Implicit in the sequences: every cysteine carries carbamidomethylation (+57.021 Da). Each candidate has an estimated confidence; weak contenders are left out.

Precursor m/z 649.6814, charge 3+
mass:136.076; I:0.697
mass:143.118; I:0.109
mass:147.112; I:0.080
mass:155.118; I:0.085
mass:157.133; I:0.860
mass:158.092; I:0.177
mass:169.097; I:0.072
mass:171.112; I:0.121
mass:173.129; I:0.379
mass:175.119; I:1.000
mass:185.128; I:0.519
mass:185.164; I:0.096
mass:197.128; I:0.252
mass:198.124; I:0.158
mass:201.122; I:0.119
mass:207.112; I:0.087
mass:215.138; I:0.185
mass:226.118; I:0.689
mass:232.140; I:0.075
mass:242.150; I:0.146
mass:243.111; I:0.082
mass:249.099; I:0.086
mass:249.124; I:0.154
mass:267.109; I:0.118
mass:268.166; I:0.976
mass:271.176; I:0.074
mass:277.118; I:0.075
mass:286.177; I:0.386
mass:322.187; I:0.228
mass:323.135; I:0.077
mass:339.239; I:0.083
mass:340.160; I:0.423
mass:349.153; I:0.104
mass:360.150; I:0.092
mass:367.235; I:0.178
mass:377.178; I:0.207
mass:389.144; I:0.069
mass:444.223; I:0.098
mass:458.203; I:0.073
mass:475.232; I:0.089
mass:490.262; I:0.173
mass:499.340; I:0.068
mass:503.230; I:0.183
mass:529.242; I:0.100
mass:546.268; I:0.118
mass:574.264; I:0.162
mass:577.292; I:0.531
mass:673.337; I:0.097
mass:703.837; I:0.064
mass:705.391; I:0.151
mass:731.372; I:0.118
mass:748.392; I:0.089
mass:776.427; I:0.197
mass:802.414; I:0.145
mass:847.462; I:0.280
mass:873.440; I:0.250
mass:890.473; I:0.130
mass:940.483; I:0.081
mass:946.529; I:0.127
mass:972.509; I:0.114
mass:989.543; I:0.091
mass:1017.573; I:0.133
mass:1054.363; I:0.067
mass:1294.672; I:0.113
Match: unidentified

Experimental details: Protease used: trypsin. The experiment used HCD for fragmentation.